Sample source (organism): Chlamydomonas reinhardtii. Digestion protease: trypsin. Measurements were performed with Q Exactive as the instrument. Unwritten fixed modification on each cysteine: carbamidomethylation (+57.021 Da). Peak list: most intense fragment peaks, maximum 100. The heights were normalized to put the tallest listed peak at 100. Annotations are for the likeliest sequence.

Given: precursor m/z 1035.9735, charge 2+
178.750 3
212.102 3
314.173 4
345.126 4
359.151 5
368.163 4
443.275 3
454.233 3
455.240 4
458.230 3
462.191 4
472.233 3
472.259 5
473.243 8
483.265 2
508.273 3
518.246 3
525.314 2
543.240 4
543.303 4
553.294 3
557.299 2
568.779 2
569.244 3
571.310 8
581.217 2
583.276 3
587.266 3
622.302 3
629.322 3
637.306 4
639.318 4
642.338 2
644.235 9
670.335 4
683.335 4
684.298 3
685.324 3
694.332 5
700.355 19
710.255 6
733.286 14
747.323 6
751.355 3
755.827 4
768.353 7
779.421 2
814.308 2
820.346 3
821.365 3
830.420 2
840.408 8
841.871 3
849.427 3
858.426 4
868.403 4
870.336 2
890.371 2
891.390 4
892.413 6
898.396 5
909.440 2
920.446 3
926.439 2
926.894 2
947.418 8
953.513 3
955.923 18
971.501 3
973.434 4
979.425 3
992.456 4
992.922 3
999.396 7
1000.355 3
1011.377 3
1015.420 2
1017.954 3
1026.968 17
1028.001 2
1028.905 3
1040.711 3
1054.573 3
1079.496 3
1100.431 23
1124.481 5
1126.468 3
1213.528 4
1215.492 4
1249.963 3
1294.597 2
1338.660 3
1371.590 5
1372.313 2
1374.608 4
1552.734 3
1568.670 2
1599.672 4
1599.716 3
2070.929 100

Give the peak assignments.
733.29: y(7), 870.34: y(8), 999.40: y(9), 1100.43: y(10), 1213.53: y(11), 1371.59: y(13), 1599.72: y(15), 979.43: y(19)++, 472.23: b(5), 571.31: b(6), 700.36: b(7), 858.43: b(9), 971.50: b(10), 1338.66: b(13), 891.39: b(17)++, 955.92: b(18)++, 454.23: b(5)-H2O, 553.29: b(6)-H2O, 840.41: b(9)-H2O, 1026.97: parent-H2O++, 2070.93: parent, 644.24: int(PDCAEA)

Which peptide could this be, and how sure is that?
IGTAEVESALTEHPDCAEAA
Assignment confidence: 99%